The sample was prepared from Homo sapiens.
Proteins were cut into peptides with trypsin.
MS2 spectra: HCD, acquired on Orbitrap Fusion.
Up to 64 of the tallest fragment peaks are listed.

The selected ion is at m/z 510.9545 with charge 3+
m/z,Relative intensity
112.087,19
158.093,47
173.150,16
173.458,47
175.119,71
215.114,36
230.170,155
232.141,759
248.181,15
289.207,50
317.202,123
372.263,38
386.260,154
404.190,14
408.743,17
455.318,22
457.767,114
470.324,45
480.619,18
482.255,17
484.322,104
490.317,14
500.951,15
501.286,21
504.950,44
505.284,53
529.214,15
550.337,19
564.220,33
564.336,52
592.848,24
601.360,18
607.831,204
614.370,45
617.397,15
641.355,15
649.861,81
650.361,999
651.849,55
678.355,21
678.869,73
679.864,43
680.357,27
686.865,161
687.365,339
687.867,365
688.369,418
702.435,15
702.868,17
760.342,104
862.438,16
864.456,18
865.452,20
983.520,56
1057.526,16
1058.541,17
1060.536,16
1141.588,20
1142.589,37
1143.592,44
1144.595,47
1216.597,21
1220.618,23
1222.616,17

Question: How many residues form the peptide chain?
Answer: Residues: 10.

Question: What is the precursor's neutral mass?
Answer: 1529.842 Da, obtained as 3 × (m/z − 1.00728).

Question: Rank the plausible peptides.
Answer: [+229.1629]-SPK[+229.1629]PVC[+57.0215]GN[+0.9840]GR
Estimated probability: 0.99
Close rivals: none

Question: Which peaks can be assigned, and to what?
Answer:
112.087  imm(R-NH3)
158.093  y1-NH3
175.119  y1
215.114  y2-NH3
230.170  tag ion
232.141  y2
289.207  a1
317.202  b1
386.260  b3++
404.190  y4
455.318  int PK[+229.1629]
484.322  b5++
504.950  prec-H2O+++
505.284  prec-NH3+++
564.220  y5
564.336  b6++
592.848  b7++
607.831  y9++
641.355  b8-H2O++
650.361  b8++
678.869  b9++
760.342  y7